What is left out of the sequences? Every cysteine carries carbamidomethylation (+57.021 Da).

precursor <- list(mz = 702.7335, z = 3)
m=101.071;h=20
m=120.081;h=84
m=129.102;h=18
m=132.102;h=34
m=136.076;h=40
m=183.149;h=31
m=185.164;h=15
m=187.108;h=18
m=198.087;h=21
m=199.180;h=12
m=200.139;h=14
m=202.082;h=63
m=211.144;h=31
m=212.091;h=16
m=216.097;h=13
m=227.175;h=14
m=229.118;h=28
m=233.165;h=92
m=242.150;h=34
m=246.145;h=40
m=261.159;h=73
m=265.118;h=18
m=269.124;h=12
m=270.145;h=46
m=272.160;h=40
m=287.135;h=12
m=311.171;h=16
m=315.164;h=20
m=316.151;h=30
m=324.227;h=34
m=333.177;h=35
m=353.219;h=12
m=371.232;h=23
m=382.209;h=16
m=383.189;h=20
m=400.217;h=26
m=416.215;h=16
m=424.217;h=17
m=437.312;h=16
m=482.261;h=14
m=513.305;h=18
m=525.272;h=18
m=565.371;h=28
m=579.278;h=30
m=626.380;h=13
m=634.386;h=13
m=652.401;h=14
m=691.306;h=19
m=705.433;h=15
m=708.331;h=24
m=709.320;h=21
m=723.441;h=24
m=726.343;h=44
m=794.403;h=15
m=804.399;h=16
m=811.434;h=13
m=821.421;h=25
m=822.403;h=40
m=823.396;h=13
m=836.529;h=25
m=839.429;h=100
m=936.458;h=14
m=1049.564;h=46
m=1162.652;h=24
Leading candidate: LFYTSNIPIILQSALVSNL 99%
Molecular formula: C99H160N22O28 | Theoretical neutral mass: 2105.1772 Da | Precursor error: +0.7 ppm | Matched intensity: 76% | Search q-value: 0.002 | Measured neutral mass: 2105.179 Da | Termini: one end was not made by the enzyme
Assigned peaks:
m=101.071;h=20 = imm. Q
m=120.081;h=84 = imm. F
m=129.102;h=18 = ?
m=132.102;h=34 = y1
m=136.076;h=40 = imm. Y
m=183.149;h=31 = int(IP-28)
m=185.164;h=15 = ?
m=187.108;h=18 = int(VS)
m=198.087;h=21 = int(QS-18)
m=199.180;h=12 = int(II-28)
m=200.139;h=14 = ?
m=202.082;h=63 = int(SN)
m=211.144;h=31 = int(IP)
m=212.091;h=16 = ?
m=216.097;h=13 = int(QS)
m=227.175;h=14 = int(II)
m=229.118;h=28 = y2-17
m=233.165;h=92 = a2
m=242.150;h=34 = int(LQ)
m=246.145;h=40 = y2
m=261.159;h=73 = b2
m=265.118;h=18 = int(YT)
m=269.124;h=12 = int(QSA-18)
m=270.145;h=46 = ?
m=272.160;h=40 = int(SAL)
m=287.135;h=12 = int(QSA)
m=311.171;h=16 = ?
m=315.164;h=20 = y3-18
m=316.151;h=30 = y3-17
m=324.227;h=34 = int(IPI)
m=333.177;h=35 = y3
m=353.219;h=12 = ?
m=371.232;h=23 = int(SALV)
m=382.209;h=16 = ?
m=383.189;h=20 = ?
m=400.217;h=26 = int(LQSA)
m=416.215;h=16 = int(TSNI)
m=424.217;h=17 = ?
m=437.312;h=16 = int(IPII)
m=482.261;h=14 = ?
m=513.305;h=18 = ?
m=525.272;h=18 = b4
m=565.371;h=28 = int(PIILQ)
m=579.278;h=30 = ?
m=626.380;h=13 = ?
m=634.386;h=13 = ?
m=652.401;h=14 = int(PIILQS)
m=691.306;h=19 = ?
m=705.433;h=15 = ?
m=708.331;h=24 = b6-18
m=709.320;h=21 = b6-17
m=723.441;h=24 = ?
m=726.343;h=44 = b6
m=794.403;h=15 = ?
m=804.399;h=16 = ?
m=811.434;h=13 = a7
m=821.421;h=25 = b7-18
m=822.403;h=40 = b7-17
m=823.396;h=13 = ?
m=836.529;h=25 = ?
m=839.429;h=100 = b7
m=936.458;h=14 = ?
m=1049.564;h=46 = b9
m=1162.652;h=24 = b10

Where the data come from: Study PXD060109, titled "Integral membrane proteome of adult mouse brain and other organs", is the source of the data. The biological source of the sample is Mus musculus. Experimental condition: genotype: wild type; material: spleen; extract: integral membrane fraction (carbonate-extracted); time: adult. Enzyme used for proteolysis: trypsin.